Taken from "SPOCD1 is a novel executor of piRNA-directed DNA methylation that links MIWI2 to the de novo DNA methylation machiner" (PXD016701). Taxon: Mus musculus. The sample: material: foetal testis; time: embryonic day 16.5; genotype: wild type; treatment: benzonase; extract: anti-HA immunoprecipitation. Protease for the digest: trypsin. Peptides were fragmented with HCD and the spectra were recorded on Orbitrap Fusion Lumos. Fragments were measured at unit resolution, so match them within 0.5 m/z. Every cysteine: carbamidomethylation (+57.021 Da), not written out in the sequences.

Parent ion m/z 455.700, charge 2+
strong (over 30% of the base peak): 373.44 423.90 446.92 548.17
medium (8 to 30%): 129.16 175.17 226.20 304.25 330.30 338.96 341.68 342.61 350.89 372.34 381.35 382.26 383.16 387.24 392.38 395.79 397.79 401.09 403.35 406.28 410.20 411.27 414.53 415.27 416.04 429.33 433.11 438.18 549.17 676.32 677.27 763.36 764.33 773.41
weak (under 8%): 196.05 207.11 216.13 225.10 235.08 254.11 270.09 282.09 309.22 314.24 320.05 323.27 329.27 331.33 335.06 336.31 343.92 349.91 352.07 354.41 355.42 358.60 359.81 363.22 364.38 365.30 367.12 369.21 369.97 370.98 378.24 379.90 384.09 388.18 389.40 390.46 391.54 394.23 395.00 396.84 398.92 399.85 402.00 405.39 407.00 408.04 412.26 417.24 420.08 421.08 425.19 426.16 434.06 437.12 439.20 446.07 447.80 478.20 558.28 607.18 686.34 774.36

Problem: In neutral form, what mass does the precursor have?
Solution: The neutral mass is 909.385 Da, from (m/z − 1.00728) × 2.

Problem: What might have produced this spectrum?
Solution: M(+15.99)SKDEER [high, 99%]

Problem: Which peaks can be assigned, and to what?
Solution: 175.17 = y1; 207.11 = a2; 235.08 = b2; 304.25 = y2; 338.96 = y5^2; 363.22 = b3; 373.44 = y6-H2O^2; 415.27 = y3-H2O; 433.11 = y3; 434.06 = y3 M+1; 446.92 = parent-H2O^2; 478.20 = b4; 548.17 = y4; 549.17 = y4 M+1; 607.18 = b5; 676.32 = y5; 677.27 = y5 M+1; 763.36 = y6; 764.33 = y6 M+1

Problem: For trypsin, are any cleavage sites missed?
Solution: The peptide has 1, after K3.

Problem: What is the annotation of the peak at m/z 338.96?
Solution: m/z 338.96 is y5^2: the last 5 residues (KDEER), charge 2+.

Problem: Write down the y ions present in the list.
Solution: y1, y2, y3, y4, y5 and y6.

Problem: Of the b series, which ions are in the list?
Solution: b2, b3, b4 and b5.